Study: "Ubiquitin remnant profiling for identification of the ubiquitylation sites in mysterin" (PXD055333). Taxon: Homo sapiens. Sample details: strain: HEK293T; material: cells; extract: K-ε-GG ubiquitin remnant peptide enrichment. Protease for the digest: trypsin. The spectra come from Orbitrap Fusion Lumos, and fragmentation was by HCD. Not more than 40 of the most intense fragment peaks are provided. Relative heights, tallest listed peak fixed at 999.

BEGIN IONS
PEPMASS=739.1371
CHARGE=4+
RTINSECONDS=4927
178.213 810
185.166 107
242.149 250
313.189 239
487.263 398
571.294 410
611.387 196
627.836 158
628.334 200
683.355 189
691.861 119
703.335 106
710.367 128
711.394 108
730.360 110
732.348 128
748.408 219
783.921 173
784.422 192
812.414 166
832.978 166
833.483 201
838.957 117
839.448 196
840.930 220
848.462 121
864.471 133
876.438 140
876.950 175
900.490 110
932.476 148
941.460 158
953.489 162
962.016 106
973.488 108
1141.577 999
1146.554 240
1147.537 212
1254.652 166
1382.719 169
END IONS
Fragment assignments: int IQ = 242.15; int IQA = 313.19; y9++ = 571.29; b5+ = 611.39; y10++ = 627.84; y10++ isotope = 628.33; y11-NH3++ = 683.36; y11++ = 691.86; y5+ = 732.35; y12++ = 748.41; y13++ = 783.92; y13++ isotope = 784.42; y14-H2O++ = 838.96; y14-NH3++ = 839.45; b8+ = 900.49; y16-NH3++ = 953.49; y16++ = 962.02; y7+ = 973.49; y9+ = 1141.58; b10+ = 1146.55; y10+ = 1254.65; y11+ = 1382.72
Leading candidate: VGK[GG]LVDSSMDIQAIQLPALQYQHER
Certainty: fairly confident
Lower-ranked matches: none close
Mods: a diglycine remnant of ubiquitin on K3
Chemical formula: C128H209N37O41S
Calculated monoisotopic mass: 2952.5127 Da
Precursor mass error: +2.2 ppm
From protein: Phospholipid-transporting ATPase ABCA3 (ABCA3, Q99758)
Protein positions: 839-863
Order not shown by the fragments: V1-V5, D6-S8, I11-Q12, P17-A18, L19-Q20, Y21-R25